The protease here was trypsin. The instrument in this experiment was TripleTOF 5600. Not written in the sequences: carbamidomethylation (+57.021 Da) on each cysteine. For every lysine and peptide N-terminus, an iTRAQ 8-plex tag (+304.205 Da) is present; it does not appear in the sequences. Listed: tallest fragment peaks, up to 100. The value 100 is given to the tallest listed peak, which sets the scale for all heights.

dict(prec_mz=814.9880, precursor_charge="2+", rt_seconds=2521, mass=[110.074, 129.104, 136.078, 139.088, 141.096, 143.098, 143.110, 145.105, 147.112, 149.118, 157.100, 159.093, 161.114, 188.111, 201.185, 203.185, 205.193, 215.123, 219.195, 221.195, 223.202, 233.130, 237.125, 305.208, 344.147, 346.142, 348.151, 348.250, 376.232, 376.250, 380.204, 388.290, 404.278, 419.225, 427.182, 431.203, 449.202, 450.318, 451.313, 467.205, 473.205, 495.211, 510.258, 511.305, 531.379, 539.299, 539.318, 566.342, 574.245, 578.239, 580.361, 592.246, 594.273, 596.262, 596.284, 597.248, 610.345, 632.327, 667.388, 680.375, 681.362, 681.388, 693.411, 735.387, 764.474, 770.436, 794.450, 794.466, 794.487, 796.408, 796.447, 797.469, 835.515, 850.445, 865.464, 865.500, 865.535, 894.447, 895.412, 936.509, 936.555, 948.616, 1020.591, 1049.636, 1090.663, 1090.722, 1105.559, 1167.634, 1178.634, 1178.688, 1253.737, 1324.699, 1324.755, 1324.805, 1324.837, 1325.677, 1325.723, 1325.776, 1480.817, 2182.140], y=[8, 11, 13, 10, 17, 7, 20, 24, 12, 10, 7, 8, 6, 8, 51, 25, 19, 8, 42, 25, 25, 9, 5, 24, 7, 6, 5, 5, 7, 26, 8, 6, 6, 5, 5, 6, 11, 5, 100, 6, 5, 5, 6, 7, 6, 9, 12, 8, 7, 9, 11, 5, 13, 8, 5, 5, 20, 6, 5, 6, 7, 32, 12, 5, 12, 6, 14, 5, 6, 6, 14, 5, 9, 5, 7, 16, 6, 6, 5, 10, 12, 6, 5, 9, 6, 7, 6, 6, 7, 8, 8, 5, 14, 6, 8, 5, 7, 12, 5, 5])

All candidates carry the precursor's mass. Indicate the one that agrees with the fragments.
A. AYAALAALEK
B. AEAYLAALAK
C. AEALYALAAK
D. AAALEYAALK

A (AYAALAALEK). Matched b and y ions per candidate: 16 for A, 4 for B, 4 for C and 4 for D.

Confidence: 0.99
Peaks accounted for: {"136.078": "imm(Y)", "348.250": "a1", "376.250": "b1", "419.225": "internal-YAAL", "451.313": "y1", "539.318": "b2", "580.361": "y2", "610.345": "b3", "681.388": "b4", "764.474": "y4", "794.466": "b5", "835.515": "y5", "865.500": "b6", "936.555": "b7", "948.616": "y6", "1049.636": "b8", "1090.663": "y8", "1178.688": "b9", "1253.737": "y9"}